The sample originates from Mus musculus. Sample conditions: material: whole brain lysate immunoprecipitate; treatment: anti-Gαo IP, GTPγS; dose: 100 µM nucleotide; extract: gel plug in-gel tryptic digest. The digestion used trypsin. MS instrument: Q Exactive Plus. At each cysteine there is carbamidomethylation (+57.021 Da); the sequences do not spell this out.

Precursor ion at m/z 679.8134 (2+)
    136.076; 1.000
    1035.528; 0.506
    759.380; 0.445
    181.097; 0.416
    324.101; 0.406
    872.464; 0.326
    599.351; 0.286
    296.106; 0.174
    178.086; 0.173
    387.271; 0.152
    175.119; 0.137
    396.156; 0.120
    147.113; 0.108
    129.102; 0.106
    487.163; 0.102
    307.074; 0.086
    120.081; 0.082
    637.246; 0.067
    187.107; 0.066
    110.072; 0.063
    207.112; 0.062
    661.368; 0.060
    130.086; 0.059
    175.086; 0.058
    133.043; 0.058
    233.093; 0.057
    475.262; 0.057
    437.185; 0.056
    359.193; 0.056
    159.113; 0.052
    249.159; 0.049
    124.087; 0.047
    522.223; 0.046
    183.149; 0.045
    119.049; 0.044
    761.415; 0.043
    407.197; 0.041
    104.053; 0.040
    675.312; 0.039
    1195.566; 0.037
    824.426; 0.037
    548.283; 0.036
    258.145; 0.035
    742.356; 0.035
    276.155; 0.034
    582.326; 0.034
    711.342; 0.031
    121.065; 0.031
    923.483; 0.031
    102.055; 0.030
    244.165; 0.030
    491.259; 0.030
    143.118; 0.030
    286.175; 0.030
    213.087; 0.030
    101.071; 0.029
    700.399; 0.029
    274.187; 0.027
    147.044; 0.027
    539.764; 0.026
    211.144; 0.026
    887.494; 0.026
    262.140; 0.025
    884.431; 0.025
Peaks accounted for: y1 +R (175.12); y2 +V (274.19); y3 +I (387.27); y5 +PD (599.35); y6 +C (759.38); y7 +I (872.46); y8 +Y (1035.53); y9 +C (1195.57); b2 +YC (324.10); b3 +Y (487.16); y5-NH3 (582.33); y6-NH3 (742.36); a2 (296.11); internal PD (213.09); internal CYI (437.19); immonium C(cam) (133.04); immonium Y (136.08)
Call: YCYICPDIVR, 99%
Mods: only the fixed ones
Precursor mass error: -2.7 ppm
Bond coverage: 8 of 9
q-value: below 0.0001
Taxon: Mus musculus
Precursor neutral mass: 1357.612 Da
Order not shown by the fragments: P6-D7